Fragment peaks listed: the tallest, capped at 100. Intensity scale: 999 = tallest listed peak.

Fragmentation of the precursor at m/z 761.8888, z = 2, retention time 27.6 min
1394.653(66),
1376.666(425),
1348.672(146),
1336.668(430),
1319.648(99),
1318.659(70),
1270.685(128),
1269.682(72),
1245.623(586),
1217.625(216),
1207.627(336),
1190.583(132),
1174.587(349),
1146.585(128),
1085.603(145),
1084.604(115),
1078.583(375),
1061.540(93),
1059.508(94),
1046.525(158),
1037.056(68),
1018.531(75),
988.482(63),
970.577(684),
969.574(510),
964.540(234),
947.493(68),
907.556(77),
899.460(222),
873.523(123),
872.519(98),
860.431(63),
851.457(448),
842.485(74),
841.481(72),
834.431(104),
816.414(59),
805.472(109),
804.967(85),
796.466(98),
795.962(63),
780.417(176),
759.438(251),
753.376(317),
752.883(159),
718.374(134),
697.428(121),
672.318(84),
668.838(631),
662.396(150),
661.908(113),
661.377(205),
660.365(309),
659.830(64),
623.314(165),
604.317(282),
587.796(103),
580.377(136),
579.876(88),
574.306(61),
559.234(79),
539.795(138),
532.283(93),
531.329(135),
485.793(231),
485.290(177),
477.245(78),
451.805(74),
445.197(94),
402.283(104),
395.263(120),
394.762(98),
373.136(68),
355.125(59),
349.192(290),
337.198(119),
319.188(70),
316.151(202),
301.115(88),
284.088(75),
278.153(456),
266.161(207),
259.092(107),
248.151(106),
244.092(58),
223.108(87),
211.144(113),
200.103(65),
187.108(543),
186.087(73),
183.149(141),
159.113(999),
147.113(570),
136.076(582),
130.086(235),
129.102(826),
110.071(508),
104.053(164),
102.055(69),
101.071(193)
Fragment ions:
m/z 159.113: a2
m/z 129.102: y1-H2O
m/z 668.838: y11^2
m/z 1245.623: b11
m/z 147.113: y1
m/z 187.108: b2
m/z 278.153: y2
m/z 851.457: y7
m/z 1336.668: y11
m/z 1376.666: b12
m/z 1078.583: y9
m/z 1174.587: b10
m/z 1207.627: y10
m/z 753.376: parent-NH3^2
m/z 349.192: y3
m/z 604.317: y10^2
m/z 130.086: y1-NH3
m/z 964.540: y8
m/z 899.460: b8
m/z 1217.625: a11
m/z 316.151: b3
m/z 101.071: immonium Q
m/z 780.417: y6
m/z 623.314: b11^2
m/z 104.053: immonium M
m/z 752.883: parent-H2O^2
m/z 1046.525: b9
m/z 1348.672: a12
m/z 539.795: y9^2
m/z 718.374: y12^2
m/z 1146.585: a10
m/z 259.092: EE internal
m/z 834.431: y7-NH3
m/z 587.796: b10^2
m/z 1319.648: y11-NH3
m/z 445.197: b4
m/z 672.318: b6
m/z 559.234: b5
m/z 477.245: y4
m/z 1018.531: a9
m/z 1318.659: y11-H2O
m/z 102.055: immonium E
m/z 373.136: EEN internal
m/z 200.103: QA internal
m/z 659.830: y11-H2O^2
m/z 355.125: EEN-H2O internal
m/z 244.092: EN internal
Best match: SVEENLARFQAMK
Match confidence: confident
Could also be: none found
Cleavages seen: 12 of 12
Source protein: Glutamine--tRNA ligase (glnS, B2UNE7)
Order not shown by the fragments: none
Probable second peptide in the scan: HKAPIKLITGVYAQSYGQDPLVEEVRK [z=4] - b2 266.161, b3 337.198, y3 402.283, y4 531.329, y5 660.365, y6 759.438, y7 872.519, y8 969.574, y9 1084.604, y11 1269.682

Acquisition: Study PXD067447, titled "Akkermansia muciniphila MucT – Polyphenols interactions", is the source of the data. The sample derives from Akkermansia muciniphila ATCC BAA-835. Recorded for this sample: strain: MucT (ATCC BAA-835); material: cells; medium: basal medium; treatment: vehicle control; time: 12 h. The digesting enzyme was trypsin. MS/MS on Orbitrap Exploris 480, fragmentation by HCD.